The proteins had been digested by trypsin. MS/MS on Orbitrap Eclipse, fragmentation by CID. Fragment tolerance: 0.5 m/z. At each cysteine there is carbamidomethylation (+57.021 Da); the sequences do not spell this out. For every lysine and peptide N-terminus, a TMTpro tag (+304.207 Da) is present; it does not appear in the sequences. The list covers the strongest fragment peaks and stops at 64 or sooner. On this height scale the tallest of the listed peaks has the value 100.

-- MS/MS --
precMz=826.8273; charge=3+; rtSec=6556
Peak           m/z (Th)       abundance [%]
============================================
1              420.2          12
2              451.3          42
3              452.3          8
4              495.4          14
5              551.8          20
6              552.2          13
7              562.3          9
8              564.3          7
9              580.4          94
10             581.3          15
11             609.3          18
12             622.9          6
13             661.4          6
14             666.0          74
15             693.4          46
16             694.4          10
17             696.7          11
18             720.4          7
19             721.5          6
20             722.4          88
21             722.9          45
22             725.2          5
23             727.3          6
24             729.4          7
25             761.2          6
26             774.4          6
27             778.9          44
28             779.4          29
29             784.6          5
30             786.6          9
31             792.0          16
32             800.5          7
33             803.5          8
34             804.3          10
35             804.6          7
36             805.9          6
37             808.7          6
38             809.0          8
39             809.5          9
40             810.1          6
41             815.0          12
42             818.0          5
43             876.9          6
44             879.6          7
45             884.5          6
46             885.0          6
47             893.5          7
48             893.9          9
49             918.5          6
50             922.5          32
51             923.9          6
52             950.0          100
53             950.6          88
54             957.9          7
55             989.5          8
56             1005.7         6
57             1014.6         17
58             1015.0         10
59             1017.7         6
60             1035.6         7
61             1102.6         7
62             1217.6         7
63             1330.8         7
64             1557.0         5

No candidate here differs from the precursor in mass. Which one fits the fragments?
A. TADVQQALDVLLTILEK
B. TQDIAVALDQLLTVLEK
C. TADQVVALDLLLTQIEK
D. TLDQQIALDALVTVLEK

C
Counting the matched b and y ions gives 3 for A, 5 for B, 13 for C and 4 for D.

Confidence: firm
Peak assignments: 451.3 = y1, 452.3 = y1 M+1, 495.4 = b7++, 551.8 = b8++, 562.3 = y2-H2O, 564.3 = a3, 580.4 = y2, 581.3 = y2 M+1, 609.3 = b9++, 666.0 = b10++, 693.4 = y3, 694.4 = y3 M+1, 720.4 = b4, 722.4 = b11++, 778.9 = b12++, 803.5 = y4-H2O, 893.9 = b14++, 918.5 = b6, 922.5 = y5, 950.0 = b15++, 989.5 = b7, 1005.7 = b16-H2O++, 1014.6 = b16++, 1017.7 = y6-H2O, 1035.6 = y6, 1102.6 = b8, 1217.6 = b9, 1330.8 = b10, 1557.0 = b12